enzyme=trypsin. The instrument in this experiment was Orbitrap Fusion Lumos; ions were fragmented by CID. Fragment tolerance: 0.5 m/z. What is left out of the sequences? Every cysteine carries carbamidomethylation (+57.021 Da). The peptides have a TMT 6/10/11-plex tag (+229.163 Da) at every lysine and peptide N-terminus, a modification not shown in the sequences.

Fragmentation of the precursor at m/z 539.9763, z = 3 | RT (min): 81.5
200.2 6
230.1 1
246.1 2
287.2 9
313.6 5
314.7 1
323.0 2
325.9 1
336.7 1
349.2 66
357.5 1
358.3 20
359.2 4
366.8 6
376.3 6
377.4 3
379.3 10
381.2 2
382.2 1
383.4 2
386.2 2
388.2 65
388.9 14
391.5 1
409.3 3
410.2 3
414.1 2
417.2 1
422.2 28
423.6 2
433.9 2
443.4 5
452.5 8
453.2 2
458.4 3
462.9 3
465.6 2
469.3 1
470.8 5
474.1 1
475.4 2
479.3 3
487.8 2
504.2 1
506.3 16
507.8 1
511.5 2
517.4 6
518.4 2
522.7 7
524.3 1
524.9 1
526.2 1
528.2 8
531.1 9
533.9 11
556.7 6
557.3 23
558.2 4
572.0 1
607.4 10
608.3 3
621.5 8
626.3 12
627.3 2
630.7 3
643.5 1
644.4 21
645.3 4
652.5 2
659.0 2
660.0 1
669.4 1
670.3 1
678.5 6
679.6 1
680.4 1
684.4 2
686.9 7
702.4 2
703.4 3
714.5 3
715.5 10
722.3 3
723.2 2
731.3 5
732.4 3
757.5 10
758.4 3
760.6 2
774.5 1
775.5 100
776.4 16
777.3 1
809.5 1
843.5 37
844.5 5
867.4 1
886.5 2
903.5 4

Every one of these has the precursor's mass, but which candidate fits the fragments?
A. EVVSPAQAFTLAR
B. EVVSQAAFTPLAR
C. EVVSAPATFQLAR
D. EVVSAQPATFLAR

Answer: D

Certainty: very strong
Labelled peaks: 775.5 [y7]; 388.2 [y7 2+]; 843.5 [b6]; 422.2 [b6 2+]; 557.3 [b3]; 644.4 [b4]; 358.3 [b5 2+]; 776.4 [y7 iso1]; 506.3 [y4]; 626.3 [b4-H2O]; 533.9 [parent-H2O 3+]; 379.3 [y7-H2O 2+]; 607.4 [y5]; 757.5 [y7-H2O]; 715.5 [b5]; 531.1 [y10 2+]; 452.5 [y8 2+]; 686.9 [b11 2+]; 678.5 [y6]; 844.5 [b6 iso1]; 470.8 [b7 2+]; 645.3 [b4 iso1]; 558.2 [b3 iso1]; 903.5 [y8]; 608.3 [y5 iso1]; 458.4 [b2]; 246.1 [y2]; 487.8 [y9 2+]; 627.3 [b4-H2O iso1]; 679.6 [y6 iso1]